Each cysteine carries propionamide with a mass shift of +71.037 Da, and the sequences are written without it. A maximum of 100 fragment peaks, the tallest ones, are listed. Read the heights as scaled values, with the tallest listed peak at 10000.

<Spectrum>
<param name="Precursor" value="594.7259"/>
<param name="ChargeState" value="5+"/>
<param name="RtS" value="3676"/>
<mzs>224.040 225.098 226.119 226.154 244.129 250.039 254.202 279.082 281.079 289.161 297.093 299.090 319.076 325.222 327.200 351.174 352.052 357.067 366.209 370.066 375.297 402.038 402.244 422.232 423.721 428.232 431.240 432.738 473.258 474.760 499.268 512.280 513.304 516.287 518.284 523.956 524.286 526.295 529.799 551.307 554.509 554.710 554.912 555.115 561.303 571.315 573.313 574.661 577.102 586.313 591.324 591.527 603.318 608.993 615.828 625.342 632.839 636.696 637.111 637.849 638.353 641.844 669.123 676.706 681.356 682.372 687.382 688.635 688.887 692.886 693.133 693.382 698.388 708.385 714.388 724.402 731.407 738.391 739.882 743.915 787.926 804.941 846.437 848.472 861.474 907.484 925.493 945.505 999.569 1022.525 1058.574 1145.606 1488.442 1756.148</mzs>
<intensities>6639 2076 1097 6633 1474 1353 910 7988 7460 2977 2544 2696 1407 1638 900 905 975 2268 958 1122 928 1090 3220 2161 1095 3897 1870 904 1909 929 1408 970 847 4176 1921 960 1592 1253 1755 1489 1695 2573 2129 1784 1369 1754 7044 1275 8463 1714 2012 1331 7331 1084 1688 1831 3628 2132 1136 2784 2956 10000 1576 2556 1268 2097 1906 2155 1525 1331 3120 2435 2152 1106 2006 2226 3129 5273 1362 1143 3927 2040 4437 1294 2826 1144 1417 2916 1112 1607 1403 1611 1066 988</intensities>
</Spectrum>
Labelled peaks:
- y11 2+, 641.844
- y5, 603.318
- y10 2+, 573.313
- int. PK, 226.154
- b13 2+, 738.391
- y7, 846.437
- y4, 516.287
- b14 2+, 787.926
- y11 3+, 428.232
- y11-H2O 2+, 632.839
- y3, 402.244
- y6, 731.407
- y2, 289.161
- y8, 945.505
- y15 2+, 861.474
- y24 5+ isotope, 554.710
- y12 2+, 698.388
- y17 3+, 636.696
- y24 5+ 2nd isotope, 554.912
- y18 3+, 682.372
- int. HS, 225.098
- y14 2+, 804.941
- parent-NH3 5+, 591.324
- y6-NH3, 714.388
- y8 2+, 473.258
- int. PKVWN, 625.342
- y24 5+ 3rd isotope, 555.115
- y9 2+, 529.799
- y24 5+, 554.509
- b11-H2O 2+, 615.828
- int. PKV, 325.222
- y10, 1145.606
- int. DK, 244.129
- b8, 925.493
- y4-NH3, 499.268
- parent-NH3 5+ isotope, 591.527
- y22 3+, 848.472
- y15 3+, 574.661
- b5, 526.295
- b8-H2O, 907.484
- y7 2+, 423.721
- b16 3+, 608.993
- y6 2+, 366.209
- int. NVH, 351.174
- int. VLN, 327.200
Candidate: SNPKVWNVHSVLNVLHSLVDKSNINR, probability 0.99
Modifications: none; Monoisotopic mass: 2968.5995 Da; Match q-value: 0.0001; Source protein: Eukaryotic translation initiation factor 3 subunit L (Eif3l, Q8QZY1); Organism: Mus musculus; Precursor neutral mass: 2968.593 Da; Stretches of unproven order: S1-N2, P3-K4, W6-V8, S10-V11, N25-R26

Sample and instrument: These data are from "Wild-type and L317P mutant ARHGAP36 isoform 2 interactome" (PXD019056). The sample material stems from Mus musculus. Recorded for this sample: strain: NIH-3T3; material: fibroblast cells; treatment: retroviral transduction of ARHGAP36-LAP; time: 24 hours after transduction; medium: DMEM with 10% calf serum; extract: LAP tandem affinity purification (anti-GFP and S-protein beads), on-bead digest. The enzyme used for digestion was trypsin.